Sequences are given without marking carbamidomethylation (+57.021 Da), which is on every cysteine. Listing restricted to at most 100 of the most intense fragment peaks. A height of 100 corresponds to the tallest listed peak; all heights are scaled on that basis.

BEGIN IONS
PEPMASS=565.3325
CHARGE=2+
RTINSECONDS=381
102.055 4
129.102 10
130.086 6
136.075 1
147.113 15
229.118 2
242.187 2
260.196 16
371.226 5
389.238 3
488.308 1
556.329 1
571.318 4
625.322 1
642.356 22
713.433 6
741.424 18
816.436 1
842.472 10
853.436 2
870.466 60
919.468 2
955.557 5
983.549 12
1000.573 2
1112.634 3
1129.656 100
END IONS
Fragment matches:
ion	m/z
y1 +K	147.113
y2 +I	260.196
y3 +E	389.238
y4 +V	488.308
b5	571.318
b6 +A	642.356
b7 +V	741.424
b8 +E	870.466
b9 +I	983.549
y1-H2O	129.102
y1-NH3	130.086
y2-H2O	242.187
y3-H2O	371.226
b8-NH3	853.436
a7	713.433
a8	842.472
a9	955.557
precursor-H2O++	556.329
precursor	1129.656
internal VE	229.118
immonium E	102.055
Likeliest peptide: RAETLAVEIK - confident, 99%
Mods: none
Molecular formula: C49H88N14O16
Theoretical neutral mass: 1128.6503 Da
Mass error: +0.2 ppm
Bonds covered: 5 of 9
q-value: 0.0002
Residues whose order the peaks leave open: R1-L5

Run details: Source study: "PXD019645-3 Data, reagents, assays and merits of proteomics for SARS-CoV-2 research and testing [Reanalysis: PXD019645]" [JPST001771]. Recorded for this sample: material: cells. Peptides were produced with trypsin as the protease. Mass spectrometer used: Orbitrap Fusion Lumos.